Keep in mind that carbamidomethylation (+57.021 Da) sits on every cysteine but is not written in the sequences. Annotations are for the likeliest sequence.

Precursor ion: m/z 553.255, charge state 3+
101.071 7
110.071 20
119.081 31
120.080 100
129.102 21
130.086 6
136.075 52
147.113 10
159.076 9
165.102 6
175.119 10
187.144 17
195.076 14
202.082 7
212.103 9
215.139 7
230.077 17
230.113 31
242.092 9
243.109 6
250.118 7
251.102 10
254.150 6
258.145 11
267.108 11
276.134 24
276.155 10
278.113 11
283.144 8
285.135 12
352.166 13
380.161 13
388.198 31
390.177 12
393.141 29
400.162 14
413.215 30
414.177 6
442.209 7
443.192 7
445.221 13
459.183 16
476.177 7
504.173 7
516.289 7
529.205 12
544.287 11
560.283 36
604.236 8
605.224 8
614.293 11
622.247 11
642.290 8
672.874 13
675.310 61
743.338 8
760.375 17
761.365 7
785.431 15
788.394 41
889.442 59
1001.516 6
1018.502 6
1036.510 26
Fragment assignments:
ion	m/z
imm F	120.080
y5+	675.310
y7+	889.442
imm Y	136.075
y6+	788.394
y4+	560.283
b2+	230.113
y3+	413.215
int(NDY)	393.141
y8+	1036.510
y1-H2O+	129.102
imm H	110.071
int(ND)	230.077
int(TL-CO)	187.144
b4+	459.183
int(DFH)	400.162
y7++	445.221
int(DFHE)	529.205
int(FH)	285.135
y2-H2O+	258.145
b5+	622.247
int(HE)	267.108
y2+	276.155
y1+	147.113
b2-H2O+	212.103
b5-H2O+	604.236
b5-NH3+	605.224
int(ND-CO)	202.082
imm Q	101.071
int(TL)	215.139
int(FHE)	414.177
int(QN)	243.109
y1-NH3+	130.086
y8-H2O+	1018.502
Rank 1: TQNDYFTLDFHEK [almost certain, 99%]
Calculated mass: 1656.7420 Da; Matched intensity: 68%; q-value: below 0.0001; Measured neutral mass: 1656.743 Da

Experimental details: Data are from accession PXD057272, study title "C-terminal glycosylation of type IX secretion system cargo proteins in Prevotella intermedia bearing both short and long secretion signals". Organism of origin: Prevotella intermedia ATCC 25611 = DSM 20706. Sample conditions: strain: ATCC 25611; medium: brain-heart infusion and tryptic soy broth with hemin, vitamin K and cysteine; time: 24 h growth. Peptides were generated by digestion with trypsin. Acquired on Orbitrap Fusion Lumos.